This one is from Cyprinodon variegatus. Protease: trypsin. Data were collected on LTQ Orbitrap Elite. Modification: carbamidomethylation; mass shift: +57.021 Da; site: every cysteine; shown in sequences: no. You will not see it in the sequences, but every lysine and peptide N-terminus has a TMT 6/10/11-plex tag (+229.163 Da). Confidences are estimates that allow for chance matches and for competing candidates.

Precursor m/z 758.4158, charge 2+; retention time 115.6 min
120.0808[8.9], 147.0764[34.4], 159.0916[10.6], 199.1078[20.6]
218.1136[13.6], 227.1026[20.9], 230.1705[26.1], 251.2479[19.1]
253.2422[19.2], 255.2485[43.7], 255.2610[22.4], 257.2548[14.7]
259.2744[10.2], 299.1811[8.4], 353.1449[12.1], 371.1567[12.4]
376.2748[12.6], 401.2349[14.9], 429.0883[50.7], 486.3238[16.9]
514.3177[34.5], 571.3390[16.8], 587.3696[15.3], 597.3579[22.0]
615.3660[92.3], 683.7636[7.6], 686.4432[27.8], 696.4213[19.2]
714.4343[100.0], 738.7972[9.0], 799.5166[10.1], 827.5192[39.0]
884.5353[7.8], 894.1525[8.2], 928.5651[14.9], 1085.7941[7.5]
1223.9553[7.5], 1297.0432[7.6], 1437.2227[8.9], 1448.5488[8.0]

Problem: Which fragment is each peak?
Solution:
147.0764 → y(1)
218.1136 → y(2)
401.2349 → b(2)
514.3177 → b(3)
615.3660 → b(4)
714.4343 → b(5)
827.5192 → b(6)
928.5651 → b(7)
597.3579 → b(4)-H2O
696.4213 → b(5)-H2O
486.3238 → a(3)
587.3696 → a(4)
686.4432 → a(5)
199.1078 → internal TP
227.1026 → internal PE
371.1567 → internal PEGS
230.1705 → tag ion

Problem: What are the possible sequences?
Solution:
#1 GNLTVITPEGSAQ | 99%

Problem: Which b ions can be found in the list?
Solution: b2, b3, b4, b5, b6 and b7.

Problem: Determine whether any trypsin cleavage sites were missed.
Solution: The peptide contains none.

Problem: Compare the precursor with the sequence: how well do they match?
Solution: Calculated m/z: 758.4144; error: +1.8 ppm.

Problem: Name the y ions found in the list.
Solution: y1 and y2.